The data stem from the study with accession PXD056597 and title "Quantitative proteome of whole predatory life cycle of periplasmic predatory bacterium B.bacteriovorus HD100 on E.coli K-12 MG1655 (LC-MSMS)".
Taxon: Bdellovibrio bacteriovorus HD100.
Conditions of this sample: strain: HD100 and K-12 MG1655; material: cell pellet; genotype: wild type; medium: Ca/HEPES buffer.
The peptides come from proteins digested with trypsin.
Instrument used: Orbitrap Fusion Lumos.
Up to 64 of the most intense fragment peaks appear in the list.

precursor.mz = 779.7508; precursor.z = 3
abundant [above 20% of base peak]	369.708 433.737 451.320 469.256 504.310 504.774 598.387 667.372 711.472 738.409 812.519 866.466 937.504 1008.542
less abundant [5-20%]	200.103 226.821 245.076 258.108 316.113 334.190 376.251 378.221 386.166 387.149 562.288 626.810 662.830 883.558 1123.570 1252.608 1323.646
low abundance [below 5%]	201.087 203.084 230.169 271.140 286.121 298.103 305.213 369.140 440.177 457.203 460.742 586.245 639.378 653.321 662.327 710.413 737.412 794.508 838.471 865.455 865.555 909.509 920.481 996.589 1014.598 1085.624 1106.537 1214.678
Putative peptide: [+304.2071]-AQYAQAADEAMATLFK[+304.2071]
Confidence in the match: secure
Modifications: a TMTpro tag on the N-terminus and a TMTpro tag on K16
Formula: C92[13C]14H167N21[15N]4O31S
Error: -1.1 ppm
Matched intensity: 64%
Backbone bonds with an ion: 15 of 15
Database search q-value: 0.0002
From protein: Mannose-6-phosphate isomerase (manA, Q6MJ64)
Protein positions: 314-329
Order not shown by the fragments: none
Ions assigned: int(AQ) = 200.103; int(EA) = 201.087; int(AM) = 203.084; int(DE) = 245.076; int(AAD) = 258.108; int(AQA) = 271.140; int(ADE-H2O) = 298.103; intact tag = 305.213; int(ADE) = 316.113; b1 = 376.251; int(QAAD) = 386.166; int(AADE) = 387.149; y1 = 451.320; b2 = 504.310; y2 = 598.387; a3 = 639.378; b3 = 667.372; a4 = 710.413; y3 = 711.472; b4 = 738.409; y4-H2O = 794.508; y4 = 812.519; a5 = 838.471; b5 = 866.466; y5 = 883.558; a6 = 909.509; b6-NH3 = 920.481; b6 = 937.504; y6-H2O = 996.589; b7 = 1008.542; y6 = 1014.598; y7 = 1085.624; b8-NH3 = 1106.537; b8 = 1123.570; y8 = 1214.678; b9 = 1252.608; b10 = 1323.646